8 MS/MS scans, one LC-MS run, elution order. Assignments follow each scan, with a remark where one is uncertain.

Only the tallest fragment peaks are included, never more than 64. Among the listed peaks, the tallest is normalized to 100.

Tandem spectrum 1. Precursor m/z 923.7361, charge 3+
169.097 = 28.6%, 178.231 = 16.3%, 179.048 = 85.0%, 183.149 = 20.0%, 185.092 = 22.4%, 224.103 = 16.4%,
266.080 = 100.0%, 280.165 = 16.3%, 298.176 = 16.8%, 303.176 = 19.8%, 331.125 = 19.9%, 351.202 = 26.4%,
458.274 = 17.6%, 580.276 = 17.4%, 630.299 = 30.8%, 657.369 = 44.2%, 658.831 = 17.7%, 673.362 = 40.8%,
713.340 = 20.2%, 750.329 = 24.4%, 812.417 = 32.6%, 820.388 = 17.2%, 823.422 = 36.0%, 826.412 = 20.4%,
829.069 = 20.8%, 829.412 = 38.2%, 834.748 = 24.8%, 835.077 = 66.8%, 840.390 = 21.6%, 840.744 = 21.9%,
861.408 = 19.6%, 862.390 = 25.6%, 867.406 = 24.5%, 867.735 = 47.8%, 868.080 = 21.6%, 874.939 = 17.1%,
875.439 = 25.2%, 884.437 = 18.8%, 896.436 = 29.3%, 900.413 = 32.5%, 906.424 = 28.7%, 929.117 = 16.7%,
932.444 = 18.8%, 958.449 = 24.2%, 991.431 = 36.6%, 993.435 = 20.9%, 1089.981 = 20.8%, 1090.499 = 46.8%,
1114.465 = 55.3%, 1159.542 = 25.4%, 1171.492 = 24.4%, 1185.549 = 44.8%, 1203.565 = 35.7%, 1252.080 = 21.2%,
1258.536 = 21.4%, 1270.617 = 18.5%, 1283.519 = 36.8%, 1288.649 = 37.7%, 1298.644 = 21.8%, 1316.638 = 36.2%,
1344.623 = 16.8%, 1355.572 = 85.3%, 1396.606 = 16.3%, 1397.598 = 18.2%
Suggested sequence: SRTLSQS(+79.97)SESGTLPSGPPGHTMEVSC(+57.02)
Assignment confidence: possible, 50%
Runners-up: SRTLSQSS(+79.97)ESGTLPSGPPGHTMEVSC(+57.02) (unlikely, 35%); anything else (unlikely, 15%)
Protein match: Protein NDRG2 (Ndrg2, Q9QYG0)
Annotation for the first candidate: 179.048 is y1; 266.080 is y2; 280.165 is int LPS-H2O; 298.176 is int LPS; 458.274 is b4; 658.831 is b13-H3PO4^2; 673.362 is b6; 829.412 is b8-H3PO4; 958.449 is b9-H3PO4; 1114.465 is y10; 1171.492 is y11; 1203.565 is b12-H3PO4; 1283.519 is b12-H2O; 1316.638 is b13-H3PO4; 1355.572 is y13; 1396.606 is b13-H2O; 1397.598 is b13-NH3

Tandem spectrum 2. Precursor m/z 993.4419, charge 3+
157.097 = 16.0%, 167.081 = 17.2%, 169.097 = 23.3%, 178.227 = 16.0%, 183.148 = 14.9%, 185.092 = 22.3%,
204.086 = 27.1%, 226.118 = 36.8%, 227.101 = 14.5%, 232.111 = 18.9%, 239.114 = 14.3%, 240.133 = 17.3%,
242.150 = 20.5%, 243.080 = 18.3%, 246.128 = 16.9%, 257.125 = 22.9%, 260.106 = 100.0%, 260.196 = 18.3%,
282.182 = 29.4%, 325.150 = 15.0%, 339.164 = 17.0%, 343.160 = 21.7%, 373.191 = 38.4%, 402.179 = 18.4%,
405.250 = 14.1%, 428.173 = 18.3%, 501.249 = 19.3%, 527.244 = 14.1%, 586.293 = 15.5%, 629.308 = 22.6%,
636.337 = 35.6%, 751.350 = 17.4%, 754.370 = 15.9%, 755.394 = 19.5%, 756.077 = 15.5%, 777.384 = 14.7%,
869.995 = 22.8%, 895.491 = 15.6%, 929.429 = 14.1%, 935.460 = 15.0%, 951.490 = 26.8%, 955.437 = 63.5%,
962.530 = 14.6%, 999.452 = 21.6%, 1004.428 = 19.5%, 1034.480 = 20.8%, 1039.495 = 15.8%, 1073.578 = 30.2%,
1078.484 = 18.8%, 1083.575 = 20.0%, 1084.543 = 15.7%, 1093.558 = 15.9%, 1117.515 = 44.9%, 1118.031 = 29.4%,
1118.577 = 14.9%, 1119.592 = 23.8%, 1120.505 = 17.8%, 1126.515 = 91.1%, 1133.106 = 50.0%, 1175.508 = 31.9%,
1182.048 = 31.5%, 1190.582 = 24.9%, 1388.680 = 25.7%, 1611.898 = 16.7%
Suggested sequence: VC(+57.02)LQQPSASPQGGS(+79.97)SFESRGSDTGSMLK
Assignment confidence: possible, 40%
Runners-up: VC(+57.02)LQQPSASPQGGSSFES(+79.97)RGSDTGSMLK (unlikely, 20%); VC(+57.02)LQQPSASPQGGSSFESRGS(+79.97)DTGSMLK (unlikely, 15%); VC(+57.02)LQQPSASPQGGSS(+79.97)FESRGSDTGSMLK (unlikely, 10%)
Protein match: Ribosomal protein S6 kinase delta-1 (Rps6kc1, Q8BLK9)
Annotation for the first candidate: 232.111 is a2; 260.106 is b2; 260.196 is y2; 343.160 is int PSAS; 373.191 is b3; 402.179 is int C(+57.02)LQ; 501.249 is b4; 629.308 is b5; 636.337 is y6; 751.350 is y14^2; 955.437 is y19-H3PO4^2; 1004.428 is y19^2; 1126.515 is y23-H3PO4^2; 1175.508 is y23^2

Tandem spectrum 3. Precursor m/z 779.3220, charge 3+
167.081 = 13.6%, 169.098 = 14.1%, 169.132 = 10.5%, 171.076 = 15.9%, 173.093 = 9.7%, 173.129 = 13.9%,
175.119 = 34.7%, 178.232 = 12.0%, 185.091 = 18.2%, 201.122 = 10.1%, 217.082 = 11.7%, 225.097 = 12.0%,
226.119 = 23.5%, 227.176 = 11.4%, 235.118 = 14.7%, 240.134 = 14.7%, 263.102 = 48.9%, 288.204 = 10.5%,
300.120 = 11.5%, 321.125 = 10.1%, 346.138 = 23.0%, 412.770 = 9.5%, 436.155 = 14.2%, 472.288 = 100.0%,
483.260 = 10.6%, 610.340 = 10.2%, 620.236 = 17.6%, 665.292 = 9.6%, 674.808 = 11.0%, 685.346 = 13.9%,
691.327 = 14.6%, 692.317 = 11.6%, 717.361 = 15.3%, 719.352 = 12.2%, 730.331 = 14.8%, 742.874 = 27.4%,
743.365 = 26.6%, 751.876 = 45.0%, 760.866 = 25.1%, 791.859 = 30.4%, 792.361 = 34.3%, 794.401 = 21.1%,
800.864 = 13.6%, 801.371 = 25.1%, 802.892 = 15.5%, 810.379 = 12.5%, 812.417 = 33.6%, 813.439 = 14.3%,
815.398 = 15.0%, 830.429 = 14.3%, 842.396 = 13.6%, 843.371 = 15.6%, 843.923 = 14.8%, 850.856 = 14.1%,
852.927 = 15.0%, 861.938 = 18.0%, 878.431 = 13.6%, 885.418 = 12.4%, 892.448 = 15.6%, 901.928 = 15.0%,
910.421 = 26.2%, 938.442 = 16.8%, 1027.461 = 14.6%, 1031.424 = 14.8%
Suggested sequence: (+42.01)-MFDTTPHSGRS(+79.97)S(+79.97)PSSSPSLR
Assignment confidence: unlikely, 20%
Runners-up: (+42.01)-MFDTTPHSGRSS(+79.97)PSSS(+79.97)PSLR (unlikely, 15%); (+42.01)-MFDTTPHS(+79.97)GRSS(+79.97)PSSSPSLR (unlikely, 10%); (+42.01)-MFDTT(+79.97)PHSGRSS(+79.97)PSSSPSLR (unlikely, 5%); anything else (possible, 50%)
Annotation for the first candidate: 175.119 is y1; 288.204 is y2; 321.125 is b2; 436.155 is b3; 472.288 is y4; 620.236 is b5-H2O; 800.864 is y15-H3PO4^2; 801.371 is y15-H3PO4^2 M+1; 812.417 is y8-H2O; 830.429 is y8; 901.928 is y17-H3PO4^2

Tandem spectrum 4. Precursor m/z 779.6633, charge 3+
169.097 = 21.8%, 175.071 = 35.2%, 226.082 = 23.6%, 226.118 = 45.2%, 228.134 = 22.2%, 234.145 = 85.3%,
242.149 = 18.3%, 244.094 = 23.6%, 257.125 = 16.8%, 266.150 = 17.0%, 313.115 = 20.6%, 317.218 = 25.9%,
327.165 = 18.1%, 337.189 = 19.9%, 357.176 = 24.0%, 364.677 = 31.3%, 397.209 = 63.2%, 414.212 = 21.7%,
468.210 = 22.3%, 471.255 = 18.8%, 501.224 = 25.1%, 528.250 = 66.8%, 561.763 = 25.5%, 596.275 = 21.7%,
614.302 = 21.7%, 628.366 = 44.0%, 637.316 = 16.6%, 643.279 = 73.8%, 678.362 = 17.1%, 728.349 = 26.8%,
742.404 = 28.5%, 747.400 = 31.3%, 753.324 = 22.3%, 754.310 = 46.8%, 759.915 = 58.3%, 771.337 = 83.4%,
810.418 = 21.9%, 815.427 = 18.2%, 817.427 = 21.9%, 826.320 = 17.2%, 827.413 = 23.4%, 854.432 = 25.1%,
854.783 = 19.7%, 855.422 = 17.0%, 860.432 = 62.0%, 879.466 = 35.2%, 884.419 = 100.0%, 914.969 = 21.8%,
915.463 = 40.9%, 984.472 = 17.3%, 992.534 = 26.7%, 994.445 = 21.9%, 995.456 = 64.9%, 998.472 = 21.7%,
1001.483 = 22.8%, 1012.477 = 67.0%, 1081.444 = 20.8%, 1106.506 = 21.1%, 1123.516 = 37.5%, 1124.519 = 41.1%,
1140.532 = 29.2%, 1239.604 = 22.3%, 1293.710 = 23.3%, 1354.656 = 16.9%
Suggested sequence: SSS(+79.97)S(+79.97)PQHLNVQQLQDMYSK
Assignment confidence: probable, 85%
Runners-up: SS(+79.97)SS(+79.97)PQHLNVQQLQDMYSK (unlikely, 10%); S(+79.97)SSS(+79.97)PQHLNVQQLQDMYSK (unlikely, 5%)
Mods: phosphorylation on S3 and phosphorylation on S4
Molecular formula: C91H147N27O39P2S
Protein match: Potassium voltage-gated channel subfamily B member 1 (Kcnb1, Q03717)
Annotation for the first candidate: 175.071 is b2; 226.118 is int PQ; 228.134 is int LN; 234.145 is y2; 242.149 is int QL; 244.094 is b3-H3PO4; 257.125 is int QQ; 357.176 is int LQD; 397.209 is y3; 528.250 is y4; 561.763 is y9-H2O^2; 643.279 is y5; 753.324 is y6-H2O; 754.310 is y6-NH3; 771.337 is y6; 884.419 is y7; 995.456 is y8-NH3; 1012.477 is y8; 1123.516 is y9-NH3; 1124.519 is y9-NH3 M+1; 1140.532 is y9; 1239.604 is y10

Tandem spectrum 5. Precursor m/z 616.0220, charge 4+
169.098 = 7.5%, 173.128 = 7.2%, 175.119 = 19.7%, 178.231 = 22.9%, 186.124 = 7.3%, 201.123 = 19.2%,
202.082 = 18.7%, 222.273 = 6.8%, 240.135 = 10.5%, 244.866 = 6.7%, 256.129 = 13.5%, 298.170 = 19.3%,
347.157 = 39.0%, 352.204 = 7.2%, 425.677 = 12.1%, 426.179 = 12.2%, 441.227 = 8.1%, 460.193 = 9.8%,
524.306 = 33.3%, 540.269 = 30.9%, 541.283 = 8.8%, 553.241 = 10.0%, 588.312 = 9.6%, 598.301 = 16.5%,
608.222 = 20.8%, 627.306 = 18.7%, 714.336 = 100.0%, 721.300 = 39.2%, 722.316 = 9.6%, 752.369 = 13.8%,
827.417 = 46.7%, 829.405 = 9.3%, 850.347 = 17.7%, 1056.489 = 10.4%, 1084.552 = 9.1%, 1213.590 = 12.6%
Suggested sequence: RS(+79.97)SAGS(+79.97)LESNVEGSIISSPHMR
Assignment confidence: possible, 40%
Runners-up: RSS(+79.97)AGS(+79.97)LESNVEGSIISSPHMR (possible, 40%); RS(+79.97)S(+79.97)AGSLESNVEGSIISSPHMR (unlikely, 15%)
Protein match: IQ motif and Sec7 domain 1 (Iqsec1, E9PUA3)
Annotation for the first candidate: 173.128 is int SI-CO; 175.119 is y1; 201.123 is int SI; 202.082 is int SN; 425.677 is b8-H3PO4^2; 426.179 is b8-H3PO4^2 M+1; 540.269 is y4; 598.301 is y11-H2O^2; 608.222 is b6-H3PO4; 627.306 is y5; 714.336 is y6; 721.300 is b7-H3PO4; 827.417 is y7; 850.347 is b8-H3PO4; 1084.552 is y10; 1213.590 is y11

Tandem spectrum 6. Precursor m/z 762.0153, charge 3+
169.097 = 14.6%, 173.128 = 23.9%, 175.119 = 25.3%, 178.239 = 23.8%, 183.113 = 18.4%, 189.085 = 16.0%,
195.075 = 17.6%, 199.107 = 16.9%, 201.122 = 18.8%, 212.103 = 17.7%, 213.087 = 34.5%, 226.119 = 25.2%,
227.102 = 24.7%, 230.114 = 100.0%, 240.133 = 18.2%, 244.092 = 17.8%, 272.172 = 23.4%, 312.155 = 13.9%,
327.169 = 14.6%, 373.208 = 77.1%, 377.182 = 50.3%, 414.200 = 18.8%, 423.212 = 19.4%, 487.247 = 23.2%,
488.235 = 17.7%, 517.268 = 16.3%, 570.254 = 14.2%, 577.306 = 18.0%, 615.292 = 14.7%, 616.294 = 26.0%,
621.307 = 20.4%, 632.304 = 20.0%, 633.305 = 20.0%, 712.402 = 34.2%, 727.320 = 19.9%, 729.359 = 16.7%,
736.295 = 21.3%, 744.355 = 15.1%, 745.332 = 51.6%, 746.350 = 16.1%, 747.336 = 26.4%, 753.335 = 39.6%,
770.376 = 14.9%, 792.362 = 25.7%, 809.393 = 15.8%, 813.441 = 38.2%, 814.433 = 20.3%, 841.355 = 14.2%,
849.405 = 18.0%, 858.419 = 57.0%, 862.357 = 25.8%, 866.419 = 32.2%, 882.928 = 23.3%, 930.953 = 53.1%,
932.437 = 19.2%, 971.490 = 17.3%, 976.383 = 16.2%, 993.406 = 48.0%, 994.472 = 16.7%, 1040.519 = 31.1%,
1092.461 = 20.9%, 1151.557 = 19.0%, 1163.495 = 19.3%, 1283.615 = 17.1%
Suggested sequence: TQFLSPTQNES(+79.97)LLEENPEK
Assignment confidence: probable, 95%
Runners-up: nothing close
Mods: phosphorylation on S11
Molecular formula: C95H151N24O39P
Protein match: AP-3 complex subunit beta-2 (Ap3b2, Q9JME5)
Annotation: 212.103 is b2-H2O; 213.087 is b2-NH3; 230.114 is b2; 327.169 is int PTQ; 373.208 is y3; 377.182 is b3; 414.200 is int SPTQ; 487.247 is y4; 570.254 is int PTQNE; 616.294 is y5; 727.320 is y6-H2O; 729.359 is precursor-H3PO4^3; 745.332 is y6; 858.419 is y7; 1040.519 is y9-H3PO4; 1283.615 is y11-H3PO4

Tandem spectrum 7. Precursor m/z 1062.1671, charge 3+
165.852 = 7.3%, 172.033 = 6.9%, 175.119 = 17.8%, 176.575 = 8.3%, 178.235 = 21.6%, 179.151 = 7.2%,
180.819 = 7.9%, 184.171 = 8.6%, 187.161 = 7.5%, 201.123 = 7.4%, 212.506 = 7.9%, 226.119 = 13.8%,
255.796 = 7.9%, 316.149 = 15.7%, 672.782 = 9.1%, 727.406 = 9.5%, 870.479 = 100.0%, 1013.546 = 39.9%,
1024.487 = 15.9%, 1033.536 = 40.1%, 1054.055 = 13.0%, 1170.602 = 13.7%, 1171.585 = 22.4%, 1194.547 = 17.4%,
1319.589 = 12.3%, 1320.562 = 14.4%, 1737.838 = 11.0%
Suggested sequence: ISDLGNKTS(+79.97)PMSHSFANFHYPGVQNLSR
Assignment confidence: unlikely, 25%
Runners-up: ISDLGNKTSPMSHS(+79.97)FANFHYPGVQNLSR (unlikely, 15%); ISDLGNKTSPMS(+79.97)HSFANFHYPGVQNLSR (unlikely, 10%); ISDLGNKT(+79.97)SPMSHSFANFHYPGVQNLSR (unlikely, 5%); anything else (possible, 45%)
Annotation for the first candidate: 175.119 is y1; 201.123 is b2; 316.149 is b3; 870.479 is y8; 1033.536 is y9; 1170.602 is y10

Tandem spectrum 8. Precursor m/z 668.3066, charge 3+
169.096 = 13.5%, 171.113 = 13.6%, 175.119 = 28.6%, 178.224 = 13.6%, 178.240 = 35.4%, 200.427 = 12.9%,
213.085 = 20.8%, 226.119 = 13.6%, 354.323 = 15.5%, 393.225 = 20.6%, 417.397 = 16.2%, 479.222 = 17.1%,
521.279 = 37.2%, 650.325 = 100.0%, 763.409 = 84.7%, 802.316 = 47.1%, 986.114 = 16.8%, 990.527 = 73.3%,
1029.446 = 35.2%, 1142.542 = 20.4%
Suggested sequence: AAT(+79.97)PS(+79.97)PSGAIGGLLEQFAR
Assignment confidence: likely, 70%
Runners-up: AAT(+79.97)PSPS(+79.97)GAIGGLLEQFAR (unlikely, 20%); AATPS(+79.97)PS(+79.97)GAIGGLLEQFAR (unlikely, 10%)
Protein match: Phosphatidylinositol-3,5-bisphosphate 3-phosphatase MTMR14 (Mtmr14, Q8VEL2)
Annotation for the first candidate: 171.113 is int IG; 175.119 is y1; 226.119 is b3-H3PO4; 393.225 is y3; 521.279 is y4; 650.325 is y5; 763.409 is y6; 802.316 is b9-H3PO4; 990.527 is y9; 1029.446 is b12-H3PO4

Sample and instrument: Sample species: Mus musculus. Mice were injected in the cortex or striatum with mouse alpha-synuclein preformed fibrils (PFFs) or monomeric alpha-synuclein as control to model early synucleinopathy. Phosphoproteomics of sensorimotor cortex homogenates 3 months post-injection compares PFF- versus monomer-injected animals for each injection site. Conditions of this sample: strain: C57; material: sensorimotor cortex homogenate; treatment: alpha-synuclein preformed fibrils; time: 3 months post-injection; extract: phosphopeptide enrichment (PolyMAC). Protease used: trypsin. Acquisition details: instrument Orbitrap Fusion Lumos, fragmentation HCD.